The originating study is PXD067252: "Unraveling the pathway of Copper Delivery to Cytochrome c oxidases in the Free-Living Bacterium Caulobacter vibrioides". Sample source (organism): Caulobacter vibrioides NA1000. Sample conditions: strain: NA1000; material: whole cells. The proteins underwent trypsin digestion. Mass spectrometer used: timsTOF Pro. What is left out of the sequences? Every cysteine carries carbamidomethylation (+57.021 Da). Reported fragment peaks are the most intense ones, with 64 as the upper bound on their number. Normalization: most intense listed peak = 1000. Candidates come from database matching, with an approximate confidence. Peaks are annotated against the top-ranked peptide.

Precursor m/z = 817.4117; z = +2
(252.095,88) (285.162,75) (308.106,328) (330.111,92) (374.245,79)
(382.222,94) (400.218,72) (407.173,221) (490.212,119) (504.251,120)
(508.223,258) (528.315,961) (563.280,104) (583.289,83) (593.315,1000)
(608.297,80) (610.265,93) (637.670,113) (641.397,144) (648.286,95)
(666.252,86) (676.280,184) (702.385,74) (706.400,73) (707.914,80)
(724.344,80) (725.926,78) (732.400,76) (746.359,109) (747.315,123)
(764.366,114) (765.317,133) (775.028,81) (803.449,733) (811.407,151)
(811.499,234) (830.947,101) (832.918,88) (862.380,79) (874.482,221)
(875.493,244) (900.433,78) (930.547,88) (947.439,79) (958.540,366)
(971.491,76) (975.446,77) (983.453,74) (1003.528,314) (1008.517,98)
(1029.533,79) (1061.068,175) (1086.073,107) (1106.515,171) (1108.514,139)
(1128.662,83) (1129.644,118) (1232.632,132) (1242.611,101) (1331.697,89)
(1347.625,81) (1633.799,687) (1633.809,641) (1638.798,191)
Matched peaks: y_3 = 374.245, y_5 = 528.315, y_6 = 641.397, y_8 = 811.499, y_9 = 958.540, y_11 = 1128.662, b_7 = 676.280, b_11 = 1106.515, a_7 = 648.286, prec = 1633.809
Ranking:
1. MGGMEGIM[Oxidation]GLLPGVQK 0.90
Elemental formula: C69H120N18O21S3 | Calculated mass: 1632.8038 Da | Error: +3.1 ppm | Protein match: Signal recognition particle protein (srp, A0A0H3CCF4) | Location: 344-359 | Species: Caulobacter vibrioides | Precursor neutral mass: 1632.809 Da | Residues whose order the peaks leave open: M1-E5, G6-I7, G9-L10, P12-G13, V14-K16